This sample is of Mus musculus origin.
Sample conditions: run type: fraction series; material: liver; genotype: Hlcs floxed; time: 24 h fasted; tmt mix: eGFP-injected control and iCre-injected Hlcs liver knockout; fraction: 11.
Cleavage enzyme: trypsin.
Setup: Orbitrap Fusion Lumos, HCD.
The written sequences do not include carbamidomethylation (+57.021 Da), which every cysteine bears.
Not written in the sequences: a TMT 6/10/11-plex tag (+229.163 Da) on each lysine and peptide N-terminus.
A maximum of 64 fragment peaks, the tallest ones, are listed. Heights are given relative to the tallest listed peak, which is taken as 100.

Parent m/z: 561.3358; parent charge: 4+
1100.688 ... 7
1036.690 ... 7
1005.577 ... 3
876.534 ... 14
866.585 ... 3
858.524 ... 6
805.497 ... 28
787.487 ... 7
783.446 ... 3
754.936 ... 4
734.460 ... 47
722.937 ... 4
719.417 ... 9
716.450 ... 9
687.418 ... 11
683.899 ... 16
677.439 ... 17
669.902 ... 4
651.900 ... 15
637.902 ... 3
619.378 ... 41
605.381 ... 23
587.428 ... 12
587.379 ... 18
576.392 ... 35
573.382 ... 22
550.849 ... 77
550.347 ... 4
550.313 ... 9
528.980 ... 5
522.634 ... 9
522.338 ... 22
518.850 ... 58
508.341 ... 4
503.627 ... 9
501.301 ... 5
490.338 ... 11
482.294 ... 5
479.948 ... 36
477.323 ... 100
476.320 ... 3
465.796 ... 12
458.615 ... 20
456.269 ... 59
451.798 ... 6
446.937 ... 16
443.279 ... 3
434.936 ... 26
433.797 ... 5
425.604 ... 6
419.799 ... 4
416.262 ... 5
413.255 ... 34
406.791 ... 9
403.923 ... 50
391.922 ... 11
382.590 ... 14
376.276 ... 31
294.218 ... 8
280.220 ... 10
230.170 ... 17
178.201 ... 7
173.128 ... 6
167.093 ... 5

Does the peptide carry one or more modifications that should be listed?
The answer is yes: oxidation on M3.

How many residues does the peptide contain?
Residue count: 15.

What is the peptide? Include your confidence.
{"KPM(+15.99)VLGHEAAGTVTK": 0.99}

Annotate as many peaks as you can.
376.276  y1+
477.323  y2+
576.392  y3+
677.439  y4+
734.460  y5+
805.497  y6+
876.534  y7+
1005.577  y8+
587.428  b1+
294.218  b1++
416.262  b3++
465.796  b4++
522.338  b5++
1100.688  b6+
550.849  b6++
619.378  b7++
413.255  b7+++
683.899  b8++
456.269  b8+++
719.417  b9++
479.948  b9+++
754.936  b10++
503.627  b10+++
783.446  b11++
522.634  b11+++
716.450  y5-H2O+
787.487  y6-H2O+
858.524  y7-H2O+
866.585  b4-CH4SO+
1036.690  b6-CH4SO+
230.170  intact tag

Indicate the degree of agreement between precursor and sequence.
A theoretical m/z of 561.3354 puts the error at +0.8 ppm.

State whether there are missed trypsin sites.
Missed sites: 0.

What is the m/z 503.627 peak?
Ion b10+++ is the peak at m/z 503.627: the first 10 residues (KPMVLGHEAA), charge 3+.

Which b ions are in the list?
b1, b3, b4, b5, b6, b7, b8, b9, b10 and b11.